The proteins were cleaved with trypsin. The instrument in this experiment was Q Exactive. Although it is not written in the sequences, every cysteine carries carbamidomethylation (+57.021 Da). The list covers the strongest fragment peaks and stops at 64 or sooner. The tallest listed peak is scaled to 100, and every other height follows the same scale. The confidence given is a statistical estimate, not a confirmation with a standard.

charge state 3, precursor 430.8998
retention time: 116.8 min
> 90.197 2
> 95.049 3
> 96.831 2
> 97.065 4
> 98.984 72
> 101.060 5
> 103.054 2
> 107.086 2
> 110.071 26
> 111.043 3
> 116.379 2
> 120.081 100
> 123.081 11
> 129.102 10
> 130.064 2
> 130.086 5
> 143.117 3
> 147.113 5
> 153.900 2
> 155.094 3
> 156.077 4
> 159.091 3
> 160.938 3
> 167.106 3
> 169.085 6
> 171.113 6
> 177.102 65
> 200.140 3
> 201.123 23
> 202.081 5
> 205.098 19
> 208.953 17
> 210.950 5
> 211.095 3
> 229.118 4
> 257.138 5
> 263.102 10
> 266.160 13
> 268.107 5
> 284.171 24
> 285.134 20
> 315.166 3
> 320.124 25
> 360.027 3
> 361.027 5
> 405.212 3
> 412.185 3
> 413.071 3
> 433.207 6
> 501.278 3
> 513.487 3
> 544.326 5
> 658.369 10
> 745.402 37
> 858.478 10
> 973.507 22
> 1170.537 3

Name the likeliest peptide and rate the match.
1. IGFDISNIFHK (0.99)

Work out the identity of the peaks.
y1+ = 147.113; y2+ = 284.171; y4+ = 544.326; y5+ = 658.369; y6+ = 745.402; y7+ = 858.478; y8+ = 973.507; b2+ = 171.113; b4+ = 433.207; y1-H2O+ = 129.102; y1-NH3+ = 130.086; y2-H2O+ = 266.160; a2+ = 143.117; a4+ = 405.212; int(ISN) = 315.166; int(GFD) = 320.124; imm H = 110.071; imm F = 120.081

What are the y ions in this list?
y1, y2, y4, y5, y6, y7 and y8.

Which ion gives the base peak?
Ion imm F is the peak at m/z 120.081: the immonium ion of phenylalanine.

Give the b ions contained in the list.
b2 and b4.

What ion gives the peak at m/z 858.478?
m/z 858.478: y7+, the last 7 residues (ISNIFHK), charge 1+.